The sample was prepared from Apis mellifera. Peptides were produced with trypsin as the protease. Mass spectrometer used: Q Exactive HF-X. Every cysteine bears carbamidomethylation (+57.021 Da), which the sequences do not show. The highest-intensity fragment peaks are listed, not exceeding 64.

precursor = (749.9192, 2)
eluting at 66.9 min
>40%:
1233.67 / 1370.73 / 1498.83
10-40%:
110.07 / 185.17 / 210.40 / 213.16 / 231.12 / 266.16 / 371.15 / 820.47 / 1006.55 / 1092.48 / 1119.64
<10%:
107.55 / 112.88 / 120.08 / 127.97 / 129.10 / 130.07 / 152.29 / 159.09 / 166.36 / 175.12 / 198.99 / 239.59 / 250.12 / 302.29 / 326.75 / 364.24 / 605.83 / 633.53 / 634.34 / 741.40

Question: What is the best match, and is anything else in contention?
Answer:
- KHNLWNASLFLR, 0.99

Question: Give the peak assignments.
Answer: 175.12 [y_1 +R], 820.47 [y_7], 1006.55 [y_8 +W], 1119.64 [y_9 +L], 1233.67 [y_10 +N], 1370.73 [y_11 +H], 266.16 [b_2 +KH], 741.40 [prec-NH3^2+], 1498.83 [prec], 110.07 [Imm-H], 120.08 [Imm-F], 159.09 [Imm-W]

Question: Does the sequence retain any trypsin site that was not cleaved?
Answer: The peptide has 1, after K1.

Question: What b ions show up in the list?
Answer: b2.

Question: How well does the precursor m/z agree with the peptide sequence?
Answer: By calculation the m/z is 749.9175, which means an error of +2.3 ppm.

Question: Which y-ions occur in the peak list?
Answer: y1, y7, y8, y9, y10 and y11.